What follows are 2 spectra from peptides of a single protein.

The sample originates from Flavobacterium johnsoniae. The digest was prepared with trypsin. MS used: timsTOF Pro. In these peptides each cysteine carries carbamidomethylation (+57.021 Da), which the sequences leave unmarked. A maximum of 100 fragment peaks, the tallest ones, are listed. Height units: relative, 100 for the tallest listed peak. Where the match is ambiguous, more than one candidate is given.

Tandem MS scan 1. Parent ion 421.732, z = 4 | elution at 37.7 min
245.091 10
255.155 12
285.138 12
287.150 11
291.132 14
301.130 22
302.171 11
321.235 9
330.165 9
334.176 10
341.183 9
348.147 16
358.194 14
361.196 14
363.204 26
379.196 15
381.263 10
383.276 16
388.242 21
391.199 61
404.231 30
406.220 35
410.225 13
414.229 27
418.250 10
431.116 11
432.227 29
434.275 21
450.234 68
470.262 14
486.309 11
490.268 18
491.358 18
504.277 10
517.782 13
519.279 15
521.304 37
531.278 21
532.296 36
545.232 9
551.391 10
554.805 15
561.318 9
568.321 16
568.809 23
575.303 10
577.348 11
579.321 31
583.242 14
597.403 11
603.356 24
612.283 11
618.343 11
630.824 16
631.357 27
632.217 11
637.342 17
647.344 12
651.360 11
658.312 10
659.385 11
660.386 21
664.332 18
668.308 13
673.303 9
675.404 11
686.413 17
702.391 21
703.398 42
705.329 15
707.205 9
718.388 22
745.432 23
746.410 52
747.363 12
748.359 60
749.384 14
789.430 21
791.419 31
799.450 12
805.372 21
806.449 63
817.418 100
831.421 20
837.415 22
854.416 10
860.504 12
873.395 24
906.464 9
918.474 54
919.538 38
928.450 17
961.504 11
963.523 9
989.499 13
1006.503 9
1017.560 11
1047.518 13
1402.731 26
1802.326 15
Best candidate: SKYAVTDLFRDVAAK [0.99]
Assigned peaks:
- b3, 379.20
- b4-18, 432.23
- b4, 450.23
- y13^3, 490.27
- y9^2, 517.78
- y6, 659.39
- b7-18, 747.36
- b7-17, 748.36
- y7-17, 789.43
- y7, 806.45
- y8, 919.54

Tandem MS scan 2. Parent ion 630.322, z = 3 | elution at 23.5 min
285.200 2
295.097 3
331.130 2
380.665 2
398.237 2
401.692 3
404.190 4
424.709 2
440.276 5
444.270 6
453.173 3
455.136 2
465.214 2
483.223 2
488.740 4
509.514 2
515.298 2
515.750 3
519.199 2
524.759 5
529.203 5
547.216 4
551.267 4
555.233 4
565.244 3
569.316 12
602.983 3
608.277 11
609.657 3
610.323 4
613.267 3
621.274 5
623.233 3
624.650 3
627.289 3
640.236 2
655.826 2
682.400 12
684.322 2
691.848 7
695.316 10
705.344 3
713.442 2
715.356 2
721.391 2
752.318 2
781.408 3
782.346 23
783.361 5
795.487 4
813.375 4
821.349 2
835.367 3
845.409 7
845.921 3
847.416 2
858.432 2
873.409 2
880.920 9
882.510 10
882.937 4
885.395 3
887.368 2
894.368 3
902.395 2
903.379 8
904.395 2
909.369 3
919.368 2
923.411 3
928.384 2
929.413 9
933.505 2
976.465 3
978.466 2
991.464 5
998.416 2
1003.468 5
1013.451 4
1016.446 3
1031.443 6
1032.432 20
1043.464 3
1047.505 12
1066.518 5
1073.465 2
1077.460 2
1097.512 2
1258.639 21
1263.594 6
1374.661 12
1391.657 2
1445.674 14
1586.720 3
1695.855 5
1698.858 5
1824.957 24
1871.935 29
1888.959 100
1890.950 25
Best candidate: KAMLANM[+15.9949]ACSLIEHKR [0.98]
Assigned peaks:
- y3, 440.28
- b4, 444.27
- b5, 515.30
- y4, 569.32
- precursor-17^3, 624.65
- y5, 682.40
- y6, 795.49
- y14^2, 845.41
- b8, 847.42
- y15^2, 880.92
- y7, 882.51
- b10-17, 1077.46
- y11, 1374.66
- y12, 1445.67
- b14, 1586.72
- precursor, 1888.96

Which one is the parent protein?
Large ribosomal subunit protein bL17 (rplQ, A5FN14).

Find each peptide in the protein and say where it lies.
KAMLANMACSLIEHKR (18-33), SKYAVTDLFRDVAAK (72-86).

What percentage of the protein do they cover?
19% of the sequence (31 out of 163 residues).